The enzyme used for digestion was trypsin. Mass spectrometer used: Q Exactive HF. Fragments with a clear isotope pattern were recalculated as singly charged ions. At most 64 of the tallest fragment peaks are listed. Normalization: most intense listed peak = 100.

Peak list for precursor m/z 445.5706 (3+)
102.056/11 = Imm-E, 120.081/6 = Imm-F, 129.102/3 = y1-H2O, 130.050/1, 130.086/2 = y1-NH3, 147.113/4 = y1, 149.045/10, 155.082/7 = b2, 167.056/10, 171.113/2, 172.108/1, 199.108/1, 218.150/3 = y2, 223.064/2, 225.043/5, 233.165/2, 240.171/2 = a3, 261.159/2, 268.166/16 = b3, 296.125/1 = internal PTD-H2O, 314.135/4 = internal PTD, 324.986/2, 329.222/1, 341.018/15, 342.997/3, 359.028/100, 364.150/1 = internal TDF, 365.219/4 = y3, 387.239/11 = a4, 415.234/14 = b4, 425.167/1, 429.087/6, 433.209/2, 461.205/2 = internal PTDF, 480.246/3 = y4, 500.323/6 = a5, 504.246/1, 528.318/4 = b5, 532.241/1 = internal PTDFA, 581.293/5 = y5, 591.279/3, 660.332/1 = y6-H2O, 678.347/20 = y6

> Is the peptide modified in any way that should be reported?
No, nothing to report.

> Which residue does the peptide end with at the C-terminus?
The residue is lysine (K).

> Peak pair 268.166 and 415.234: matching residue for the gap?
Observed difference: 147.068. Matching residue: phenylalanine (F). Residue mass: 147.068.

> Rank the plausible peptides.
PGLFLEPTDFAK
Posterior probability: 0.99

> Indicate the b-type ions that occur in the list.
b2, b3, b4 and b5.

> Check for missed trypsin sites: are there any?
It has none.